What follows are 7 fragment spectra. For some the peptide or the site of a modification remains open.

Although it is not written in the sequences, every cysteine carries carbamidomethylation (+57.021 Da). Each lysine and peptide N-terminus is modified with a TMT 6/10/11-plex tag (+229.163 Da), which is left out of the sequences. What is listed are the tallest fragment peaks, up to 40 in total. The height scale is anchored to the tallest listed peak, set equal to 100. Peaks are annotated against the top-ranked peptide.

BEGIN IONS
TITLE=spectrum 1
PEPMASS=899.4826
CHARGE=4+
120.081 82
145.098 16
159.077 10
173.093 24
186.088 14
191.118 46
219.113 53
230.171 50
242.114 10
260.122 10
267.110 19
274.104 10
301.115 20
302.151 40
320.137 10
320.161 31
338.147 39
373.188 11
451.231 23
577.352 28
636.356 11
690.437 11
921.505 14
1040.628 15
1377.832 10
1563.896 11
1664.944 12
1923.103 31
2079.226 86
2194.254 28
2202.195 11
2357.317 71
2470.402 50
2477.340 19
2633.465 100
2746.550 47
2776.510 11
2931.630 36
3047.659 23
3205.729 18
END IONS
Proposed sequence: no peptide assigned

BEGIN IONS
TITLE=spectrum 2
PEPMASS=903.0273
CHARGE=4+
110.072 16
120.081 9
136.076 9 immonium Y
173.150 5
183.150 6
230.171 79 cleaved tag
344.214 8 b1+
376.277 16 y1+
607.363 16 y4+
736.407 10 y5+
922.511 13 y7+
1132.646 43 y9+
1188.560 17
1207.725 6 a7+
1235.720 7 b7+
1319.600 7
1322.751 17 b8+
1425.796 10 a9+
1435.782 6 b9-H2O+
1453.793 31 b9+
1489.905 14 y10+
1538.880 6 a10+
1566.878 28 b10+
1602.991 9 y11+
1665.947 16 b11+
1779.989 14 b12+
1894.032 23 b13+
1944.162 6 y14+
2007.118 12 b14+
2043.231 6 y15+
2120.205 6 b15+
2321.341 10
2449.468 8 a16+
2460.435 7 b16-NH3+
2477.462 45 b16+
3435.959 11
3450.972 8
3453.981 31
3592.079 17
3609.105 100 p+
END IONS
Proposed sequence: NLNGKSYSMIVNNLLKPISVEGSSK, firm, 99%

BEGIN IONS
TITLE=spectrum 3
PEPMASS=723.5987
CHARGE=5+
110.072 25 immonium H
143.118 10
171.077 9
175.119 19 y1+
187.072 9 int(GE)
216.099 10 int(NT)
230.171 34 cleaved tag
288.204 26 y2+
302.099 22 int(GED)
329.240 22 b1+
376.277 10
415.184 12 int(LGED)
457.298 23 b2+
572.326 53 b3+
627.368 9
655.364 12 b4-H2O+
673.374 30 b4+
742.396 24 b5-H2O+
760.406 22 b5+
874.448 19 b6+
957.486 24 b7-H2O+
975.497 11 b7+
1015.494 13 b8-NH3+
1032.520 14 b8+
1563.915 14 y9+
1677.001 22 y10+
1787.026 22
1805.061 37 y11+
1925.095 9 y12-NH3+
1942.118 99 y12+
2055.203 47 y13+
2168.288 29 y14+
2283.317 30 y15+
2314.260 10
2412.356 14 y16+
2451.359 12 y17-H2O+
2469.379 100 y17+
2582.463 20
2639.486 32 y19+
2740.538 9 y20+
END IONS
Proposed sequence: VQDTSNTGLGEDIIHQLSKSEEKELR, firm, 99%

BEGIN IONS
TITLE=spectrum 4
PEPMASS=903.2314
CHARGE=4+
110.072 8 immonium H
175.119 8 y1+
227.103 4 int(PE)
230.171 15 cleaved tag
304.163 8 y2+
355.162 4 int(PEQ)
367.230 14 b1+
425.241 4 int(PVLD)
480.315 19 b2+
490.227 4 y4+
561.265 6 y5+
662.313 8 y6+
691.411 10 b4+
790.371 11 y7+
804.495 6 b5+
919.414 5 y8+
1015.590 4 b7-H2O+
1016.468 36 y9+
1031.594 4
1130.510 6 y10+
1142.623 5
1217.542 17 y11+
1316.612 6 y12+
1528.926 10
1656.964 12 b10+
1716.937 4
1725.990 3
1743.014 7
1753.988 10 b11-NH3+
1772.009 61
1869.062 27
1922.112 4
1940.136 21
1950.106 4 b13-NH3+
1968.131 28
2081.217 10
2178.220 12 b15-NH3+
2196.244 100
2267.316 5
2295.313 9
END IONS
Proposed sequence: HLPNLQTHKENPVLDVVSNPEQTAGEER, firm, 99%

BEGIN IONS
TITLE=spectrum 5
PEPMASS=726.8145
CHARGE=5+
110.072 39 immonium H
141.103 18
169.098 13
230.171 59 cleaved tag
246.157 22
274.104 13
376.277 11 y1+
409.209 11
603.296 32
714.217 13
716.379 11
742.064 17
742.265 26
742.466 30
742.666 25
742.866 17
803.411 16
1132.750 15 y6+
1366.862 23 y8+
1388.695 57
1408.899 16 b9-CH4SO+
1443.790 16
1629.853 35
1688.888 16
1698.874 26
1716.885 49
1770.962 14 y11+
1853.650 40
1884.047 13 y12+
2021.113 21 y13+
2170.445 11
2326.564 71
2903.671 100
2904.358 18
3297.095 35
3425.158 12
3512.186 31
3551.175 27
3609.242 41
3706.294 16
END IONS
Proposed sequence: TSNKPLM[+15.9949]IIHHLDECPHSQALKK, good, 90%

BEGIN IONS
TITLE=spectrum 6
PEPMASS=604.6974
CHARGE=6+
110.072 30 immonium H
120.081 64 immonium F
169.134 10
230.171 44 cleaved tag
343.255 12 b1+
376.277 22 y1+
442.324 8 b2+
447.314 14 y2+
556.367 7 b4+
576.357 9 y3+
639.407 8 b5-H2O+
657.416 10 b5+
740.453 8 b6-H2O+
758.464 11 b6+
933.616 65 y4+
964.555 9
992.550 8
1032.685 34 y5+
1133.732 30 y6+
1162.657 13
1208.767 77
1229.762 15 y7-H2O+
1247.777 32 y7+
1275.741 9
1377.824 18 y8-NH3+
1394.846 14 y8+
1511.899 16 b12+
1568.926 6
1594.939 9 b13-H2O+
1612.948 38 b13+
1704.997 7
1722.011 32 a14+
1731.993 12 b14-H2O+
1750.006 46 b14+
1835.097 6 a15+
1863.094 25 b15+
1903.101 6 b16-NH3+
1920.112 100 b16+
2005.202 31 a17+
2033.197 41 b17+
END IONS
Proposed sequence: LVGGTTPGKGGQTHLGLPVFNTVKEAK, firm, 99%

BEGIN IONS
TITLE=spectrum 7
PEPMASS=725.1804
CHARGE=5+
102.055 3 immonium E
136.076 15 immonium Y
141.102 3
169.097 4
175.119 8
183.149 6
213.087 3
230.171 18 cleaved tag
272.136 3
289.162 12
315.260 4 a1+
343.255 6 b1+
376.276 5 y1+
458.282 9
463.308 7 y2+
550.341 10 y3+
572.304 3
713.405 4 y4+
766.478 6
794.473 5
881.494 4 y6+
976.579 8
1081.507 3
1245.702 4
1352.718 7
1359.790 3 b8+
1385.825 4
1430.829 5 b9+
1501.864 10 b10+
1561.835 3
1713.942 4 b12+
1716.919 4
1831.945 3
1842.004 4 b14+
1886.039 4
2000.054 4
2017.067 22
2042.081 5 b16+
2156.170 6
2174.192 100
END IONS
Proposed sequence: IQVSSEKEAAPDAGAEPITADSDPAYSSK, good, 90%

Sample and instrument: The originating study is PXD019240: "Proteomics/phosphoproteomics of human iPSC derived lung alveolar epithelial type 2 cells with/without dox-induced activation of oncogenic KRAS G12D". The sample was obtained from Homo sapiens. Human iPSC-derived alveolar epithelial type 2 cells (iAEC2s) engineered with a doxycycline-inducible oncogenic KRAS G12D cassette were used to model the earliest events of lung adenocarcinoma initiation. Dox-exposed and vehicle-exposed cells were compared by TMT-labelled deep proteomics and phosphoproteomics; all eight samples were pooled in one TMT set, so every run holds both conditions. The protease used was trypsin. The measurements were made on Q Exactive HF-X. These are deconvoluted peaks, so an ion of higher charge, the precursor included, can appear at its 1+ m/z.